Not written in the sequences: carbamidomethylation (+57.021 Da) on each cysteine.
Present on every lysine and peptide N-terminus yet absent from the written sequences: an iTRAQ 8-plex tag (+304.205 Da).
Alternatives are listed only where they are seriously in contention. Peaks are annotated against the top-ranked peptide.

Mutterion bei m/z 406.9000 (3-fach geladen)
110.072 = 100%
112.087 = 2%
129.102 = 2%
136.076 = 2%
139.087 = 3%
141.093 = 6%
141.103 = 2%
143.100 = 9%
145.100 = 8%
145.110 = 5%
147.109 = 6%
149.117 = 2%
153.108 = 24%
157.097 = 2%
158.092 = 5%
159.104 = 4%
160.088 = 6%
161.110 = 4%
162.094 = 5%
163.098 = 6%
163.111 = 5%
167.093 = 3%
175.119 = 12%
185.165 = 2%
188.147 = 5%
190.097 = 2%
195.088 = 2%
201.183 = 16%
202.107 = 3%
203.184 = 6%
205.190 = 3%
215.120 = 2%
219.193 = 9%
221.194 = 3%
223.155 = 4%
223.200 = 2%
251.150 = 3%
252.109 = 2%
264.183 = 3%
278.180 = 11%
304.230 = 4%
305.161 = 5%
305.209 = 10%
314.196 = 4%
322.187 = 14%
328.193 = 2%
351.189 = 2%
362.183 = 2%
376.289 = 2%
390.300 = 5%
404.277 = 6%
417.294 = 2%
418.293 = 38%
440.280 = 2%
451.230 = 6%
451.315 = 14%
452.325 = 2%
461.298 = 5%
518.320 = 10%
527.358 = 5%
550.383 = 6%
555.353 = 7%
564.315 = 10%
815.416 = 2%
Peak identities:
- immonium H, 110.072
- immonium R-NH3, 112.087
- y1-NH3, 158.092
- y1, 175.119
- int GGH, 252.109
- y2-NH3, 305.161
- y2, 322.187
- b4^2+, 328.193
- y5^2+, 351.189
- a1, 376.289
- b1, 404.277
- y3, 451.230
- b2, 461.298
- b3, 518.320
- y4, 564.315
- y7, 815.416
Assignment: VGGHLEFR
Certainty: 99%
Modifications: only the fixed ones; Theoretical neutral mass: 1217.6824 Da; Mass error: -3.4 ppm; Matched intensity: 40%; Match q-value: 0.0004; Source protein: Basement membrane-specific heparan sulfate proteoglycan core protein (HSPG2, P98160); Measured neutral mass: 1217.678 Da; Residues the ladder does not order: none

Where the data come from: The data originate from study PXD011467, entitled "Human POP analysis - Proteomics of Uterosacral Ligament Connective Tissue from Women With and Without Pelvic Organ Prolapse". Sample species: Homo sapiens. Sample conditions: material: uterosacral ligament connective tissue. The digestion used trypsin. MS/MS acquired on Q Exactive.